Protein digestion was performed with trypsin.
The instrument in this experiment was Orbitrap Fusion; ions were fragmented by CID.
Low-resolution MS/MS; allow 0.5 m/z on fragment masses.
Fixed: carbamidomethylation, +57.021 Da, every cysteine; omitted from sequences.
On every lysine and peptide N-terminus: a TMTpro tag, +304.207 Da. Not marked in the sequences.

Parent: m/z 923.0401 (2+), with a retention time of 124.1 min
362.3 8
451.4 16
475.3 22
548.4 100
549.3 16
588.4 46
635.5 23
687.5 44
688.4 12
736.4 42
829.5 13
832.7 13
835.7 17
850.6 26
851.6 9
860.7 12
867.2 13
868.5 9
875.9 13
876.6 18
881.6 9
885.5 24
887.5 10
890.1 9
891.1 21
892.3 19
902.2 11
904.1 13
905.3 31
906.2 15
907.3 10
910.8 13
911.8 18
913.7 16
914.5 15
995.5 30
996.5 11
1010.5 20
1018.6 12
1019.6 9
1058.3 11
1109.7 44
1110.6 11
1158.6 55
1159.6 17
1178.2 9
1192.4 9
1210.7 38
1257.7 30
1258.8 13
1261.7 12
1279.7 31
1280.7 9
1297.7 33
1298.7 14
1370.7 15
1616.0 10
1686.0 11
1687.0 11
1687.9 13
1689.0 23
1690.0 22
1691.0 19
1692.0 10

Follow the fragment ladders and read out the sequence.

Converting the precursor at m/z 923.0401 (2+) to neutral mass gives 1844.066 Da.

y ladder, starting at 19.018 for water plus a proton, read from the C-terminus:
y1 451.4: +432.4 = K(+304.21)
y2 548.4: +97.0 = P
y3 635.5: +87.1 = S
y4 736.4: +100.9 = T
y6 995.5: +259.1 = a gap that could be C(+57.02) + V, or M + Q
y7 1158.6: +163.1 = Y
y8 1257.7: +99.1 = V
y9 1370.7: +113.0 = L/I
Last y ion to MH+: 474.4 = a gap that could be A + V, or G + L/I, after taking off the terminal +304.21

Beginning at a proton (1.007), read the b ions from the N-terminus:
b1 362.3: +361.3 = G with the terminal +304.21
b2 475.3: +113.0 = L/I
b3 588.4: +113.1 = L/I
b4 687.5: +99.1 = V
b5 850.6: +163.1 = Y
b6 1010.5: +159.9 = C(+57.02)
b7 1109.7: +99.2 = V
b8 1210.7: +101.0 = T
b9 1297.7: +87.0 = S
Whole peptide (MH+, less water) minus the last b ion: 529.4 = a gap that could be K(+304.21) + P

The peptide GLIVYCVTSPK is the match, with a theoretical mass of 1844.073 Da. Note that the steps do not separate L from I.

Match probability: 99%
Ions assigned: 362.3: b1+, 451.4: y1+, 475.3: b2+, 548.4: y2+, 549.3: y2+ 13C, 588.4: b3+, 635.5: y3+, 687.5: b4+, 688.4: b4+ 13C, 736.4: y4+, 850.6: b5+, 851.6: b5+ 13C, 995.5: y6+, 996.5: y6+ 13C, 1010.5: b6+, 1109.7: b7+, 1110.6: b7+ 13C, 1158.6: y7+, 1159.6: y7+ 13C, 1210.7: b8+, 1257.7: y8+, 1258.8: y8+ 13C, 1279.7: b9-H2O+, 1280.7: b9-H2O+ 13C, 1297.7: b9+, 1298.7: b9+ 13C, 1370.7: y9+